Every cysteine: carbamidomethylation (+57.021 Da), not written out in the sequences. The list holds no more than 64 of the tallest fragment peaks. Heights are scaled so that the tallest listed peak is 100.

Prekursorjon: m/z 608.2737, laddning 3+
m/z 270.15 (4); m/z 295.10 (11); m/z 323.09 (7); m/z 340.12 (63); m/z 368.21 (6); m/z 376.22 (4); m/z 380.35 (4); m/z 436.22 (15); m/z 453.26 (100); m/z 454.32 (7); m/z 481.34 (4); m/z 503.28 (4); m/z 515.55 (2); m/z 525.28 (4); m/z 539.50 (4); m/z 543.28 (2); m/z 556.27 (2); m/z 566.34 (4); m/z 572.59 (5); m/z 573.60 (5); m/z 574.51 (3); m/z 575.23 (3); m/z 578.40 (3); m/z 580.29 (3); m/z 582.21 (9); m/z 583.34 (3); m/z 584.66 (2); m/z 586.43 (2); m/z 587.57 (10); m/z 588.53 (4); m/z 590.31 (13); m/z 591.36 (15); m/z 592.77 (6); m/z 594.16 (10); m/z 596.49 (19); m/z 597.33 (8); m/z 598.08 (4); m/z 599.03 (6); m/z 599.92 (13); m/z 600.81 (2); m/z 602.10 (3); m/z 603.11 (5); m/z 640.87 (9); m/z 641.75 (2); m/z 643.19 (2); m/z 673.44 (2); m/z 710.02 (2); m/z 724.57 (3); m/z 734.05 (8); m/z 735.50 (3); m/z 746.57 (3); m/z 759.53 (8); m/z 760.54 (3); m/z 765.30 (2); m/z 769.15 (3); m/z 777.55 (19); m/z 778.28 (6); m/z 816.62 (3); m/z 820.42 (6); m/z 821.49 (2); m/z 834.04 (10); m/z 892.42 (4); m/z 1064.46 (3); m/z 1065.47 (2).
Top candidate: (+43.01)-LISWYDNEYGYSNR
Confidence in the match: 85%
Close rivals: other (15%)
PTMs: carbamylation on the N-terminus | Calculated mass: 1821.7958 Da | Mass error: +1.9 ppm | Intensity explained: 17% | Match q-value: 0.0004 | Precursor neutral mass: 1821.799 Da | Stretches of unproven order: Y5-E8, G10-Y11, S12-R14
Fragment assignments:
ion	m/z
y5	596.49
y12^2	777.55
y13^2	834.04
y10^2	640.87
y5 M+1	597.33
y11^2	734.05
y3	376.22
b4-H2O	525.28
b8	1064.46
b4	543.28
b8 M+1	1065.47

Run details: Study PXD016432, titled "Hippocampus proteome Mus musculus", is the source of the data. Sample origin: Mus musculus. Protease: trypsin. The instrument in this experiment was Orbitrap Fusion ETD; ions were fragmented by CID. The fragment scans are low resolution (about ±0.5 m/z).